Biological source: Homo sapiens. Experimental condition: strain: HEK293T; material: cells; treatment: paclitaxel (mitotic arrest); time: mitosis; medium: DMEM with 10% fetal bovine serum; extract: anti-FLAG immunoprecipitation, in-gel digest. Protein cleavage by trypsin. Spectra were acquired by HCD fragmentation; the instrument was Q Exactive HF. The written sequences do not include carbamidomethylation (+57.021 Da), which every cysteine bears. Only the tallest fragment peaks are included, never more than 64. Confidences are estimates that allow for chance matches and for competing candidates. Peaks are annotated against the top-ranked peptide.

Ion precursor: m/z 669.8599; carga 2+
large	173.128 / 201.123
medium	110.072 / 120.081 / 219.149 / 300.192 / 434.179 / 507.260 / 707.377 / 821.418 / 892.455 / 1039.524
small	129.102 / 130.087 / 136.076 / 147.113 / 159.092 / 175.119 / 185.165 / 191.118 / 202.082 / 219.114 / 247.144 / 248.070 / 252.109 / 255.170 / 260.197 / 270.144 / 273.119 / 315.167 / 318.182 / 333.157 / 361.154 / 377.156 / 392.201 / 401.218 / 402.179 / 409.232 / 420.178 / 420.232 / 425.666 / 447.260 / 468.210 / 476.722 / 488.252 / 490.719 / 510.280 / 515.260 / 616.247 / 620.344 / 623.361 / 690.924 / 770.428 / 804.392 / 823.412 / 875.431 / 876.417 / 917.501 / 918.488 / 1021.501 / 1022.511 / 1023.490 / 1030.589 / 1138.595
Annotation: {"imm F": 120.081, "y1-H2O": 129.102, "y1-NH3": 130.087, "y1": 147.113, "a2": 173.128, "int FA-CO": 191.118, "b2": 201.123, "int NS": 202.082, "int FA": 219.114, "int VF-CO": 219.149, "int VF": 247.144, "int SC": 248.070, "y2": 260.197, "int ANS": 273.119, "b3": 300.192, "int NSI": 315.167, "int VFA": 318.182, "int FAN": 333.157, "int ISC": 361.154, "y3": 420.232, "b4": 447.260, "y4": 507.260, "y5": 620.344, "y6": 707.377, "y7-NH3": 804.392, "y7": 821.418, "y8-NH3": 875.431, "y8": 892.455, "y9": 1039.524, "y10": 1138.595}
Possible peptides:
* SLVFANSISCIK (99%)
Modifications: only the fixed ones
Molecular formula: C59H99N15O18S
Calculated mass: 1337.7013 Da
Matched intensity: 76%
Species: Homo sapiens
Neutral mass: 1337.705 Da
Order not shown by the fragments: S1-L2